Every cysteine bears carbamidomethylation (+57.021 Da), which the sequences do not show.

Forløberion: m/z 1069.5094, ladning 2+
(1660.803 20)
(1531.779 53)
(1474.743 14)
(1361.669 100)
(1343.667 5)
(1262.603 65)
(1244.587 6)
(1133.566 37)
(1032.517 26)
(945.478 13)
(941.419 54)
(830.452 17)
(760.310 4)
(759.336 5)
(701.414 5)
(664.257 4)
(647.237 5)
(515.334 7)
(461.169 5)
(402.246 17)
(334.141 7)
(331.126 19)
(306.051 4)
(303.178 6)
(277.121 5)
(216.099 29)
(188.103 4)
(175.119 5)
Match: NTDFEGIVETSDEWIVQR (secure, 99%)
Theoretical neutral mass: 2136.9964 Da
Share of listed intensity explained: 89%
Cleavages seen: 16 of 17
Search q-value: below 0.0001
Neutral mass: 2137.004 Da
Stretches of unproven order: N1-T2
Peak annotations:
mz,ion
175.119,y1
303.178,y2
402.246,y3
515.334,y4
701.414,y5
830.452,y6
945.478,y7
1032.517,y8
1133.566,y9
1262.603,y10
1361.669,y11
1474.743,y12
1531.779,y13
1660.803,y14
216.099,b2
331.126,b3
664.257,b6
1244.587,y10-H2O
1343.667,y11-H2O
461.169,b4-NH3
647.237,b6-NH3
759.336,b7-H2O
760.310,b7-NH3
188.103,a2
277.121,int. FE
334.141,int. FEG

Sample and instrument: In terms of species, the sample is from Brucella abortus. The sample: strain: 104-M; material: cells. Protein cleavage by trypsin. The instrument used was Q Exactive.